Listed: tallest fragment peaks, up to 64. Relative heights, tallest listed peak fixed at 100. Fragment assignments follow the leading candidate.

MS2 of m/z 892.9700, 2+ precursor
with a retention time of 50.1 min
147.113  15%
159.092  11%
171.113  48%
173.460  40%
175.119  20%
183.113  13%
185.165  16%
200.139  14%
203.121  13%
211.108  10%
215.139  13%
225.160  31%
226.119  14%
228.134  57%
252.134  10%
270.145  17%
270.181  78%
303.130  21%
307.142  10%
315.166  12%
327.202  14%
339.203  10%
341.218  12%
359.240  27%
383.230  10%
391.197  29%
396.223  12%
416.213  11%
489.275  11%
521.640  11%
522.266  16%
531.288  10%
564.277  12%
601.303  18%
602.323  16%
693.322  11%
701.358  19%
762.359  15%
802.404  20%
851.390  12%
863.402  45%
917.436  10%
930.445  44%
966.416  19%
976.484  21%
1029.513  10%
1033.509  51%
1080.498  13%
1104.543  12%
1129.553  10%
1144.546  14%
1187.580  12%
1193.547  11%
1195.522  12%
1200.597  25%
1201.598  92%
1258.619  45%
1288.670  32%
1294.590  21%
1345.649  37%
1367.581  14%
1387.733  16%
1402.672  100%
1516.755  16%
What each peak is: 175.119 (y1), 359.240 (y3), 531.288 (y5), 602.323 (y6), 762.359 (y7), 863.402 (y8), 976.484 (y9), 1033.509 (y10), 1104.543 (y11), 1201.598 (y12), 601.303 (y12^2), 1258.619 (y13), 1345.649 (y14), 1402.672 (y15), 171.113 (b2), 270.181 (b3), 693.322 (y15-17^2), 215.139 (internal LT), 226.119 (internal GPA), 315.166 (internal IGSG), 339.203 (internal PAGL), 341.218 (internal AVIG)
Best match: VAVIGSGPAGLTC[Carbamidomethyl]AGDLAR (firm, 99%)
Modified residues: carbamidomethylation on C13 | Mass error: +0.2 ppm | Intensity explained: 49% | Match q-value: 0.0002 | Neutral mass: 1783.925 Da | Residues the ladder does not order: V1-A2, G15-D16, L17-A18
Probable second peptide in the scan: LGVFGDDYDTPDGTGVR [z=2] - 489.275 (y5), 701.358 (y7), 802.404 (y8), 917.436 (y9), 1080.498 (y10), 1195.522 (y11)

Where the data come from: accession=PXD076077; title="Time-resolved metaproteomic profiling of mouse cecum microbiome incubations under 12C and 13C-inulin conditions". The protease here was trypsin. Setup: Orbitrap Fusion, HCD.